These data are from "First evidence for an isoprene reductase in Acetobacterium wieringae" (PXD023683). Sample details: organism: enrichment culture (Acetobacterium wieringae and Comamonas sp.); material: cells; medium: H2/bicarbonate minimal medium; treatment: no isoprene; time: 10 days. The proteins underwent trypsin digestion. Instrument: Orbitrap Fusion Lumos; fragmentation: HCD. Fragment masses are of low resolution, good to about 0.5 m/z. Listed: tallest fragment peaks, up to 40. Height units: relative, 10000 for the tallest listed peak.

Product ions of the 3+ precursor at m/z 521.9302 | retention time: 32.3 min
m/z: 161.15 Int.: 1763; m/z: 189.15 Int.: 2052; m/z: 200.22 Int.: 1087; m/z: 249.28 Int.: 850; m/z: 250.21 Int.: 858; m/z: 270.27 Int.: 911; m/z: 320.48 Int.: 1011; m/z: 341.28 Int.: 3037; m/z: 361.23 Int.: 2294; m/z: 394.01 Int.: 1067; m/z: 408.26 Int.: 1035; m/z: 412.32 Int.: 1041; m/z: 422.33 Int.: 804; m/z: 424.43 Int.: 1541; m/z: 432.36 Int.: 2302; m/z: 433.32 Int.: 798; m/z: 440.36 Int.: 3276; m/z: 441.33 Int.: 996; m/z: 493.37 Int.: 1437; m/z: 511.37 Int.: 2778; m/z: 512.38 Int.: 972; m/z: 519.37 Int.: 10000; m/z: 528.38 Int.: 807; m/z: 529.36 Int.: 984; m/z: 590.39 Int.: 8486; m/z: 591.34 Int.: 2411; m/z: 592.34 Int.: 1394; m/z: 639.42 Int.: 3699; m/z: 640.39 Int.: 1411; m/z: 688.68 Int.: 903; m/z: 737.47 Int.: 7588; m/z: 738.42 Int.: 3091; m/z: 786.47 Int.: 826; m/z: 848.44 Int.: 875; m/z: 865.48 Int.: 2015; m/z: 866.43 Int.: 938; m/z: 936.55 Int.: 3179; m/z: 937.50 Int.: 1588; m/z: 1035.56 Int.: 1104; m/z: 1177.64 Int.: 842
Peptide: STPTAAVAQFASAGER
How sure: 0.99
Other contenders: none close
Modifications: none
Calculated mass: 1562.7689 Da
Precursor mass error: -0.1 ppm
Explained intensity: 82%
Neutral mass: 1562.769 Da
Annotated peaks: 161.15 -> a2; 189.15 -> b2; 341.28 -> b8-H2O++; 361.23 -> y3; 424.43 -> y8-H2O++; 432.36 -> y4; 440.36 -> b5-H2O; 441.33 -> b5-H2O 13C; 511.37 -> b6-H2O; 512.38 -> b6-H2O 13C; 519.37 -> y5; 529.36 -> b6; 590.39 -> y6; 591.34 -> y6 13C; 639.42 -> y13++; 688.68 -> y14++; 737.47 -> y7; 738.42 -> y7 13C; 848.44 -> y8-NH3; 865.48 -> y8; 866.43 -> y8 13C; 936.55 -> y9; 937.50 -> y9 13C; 1035.56 -> y10; 1177.64 -> y12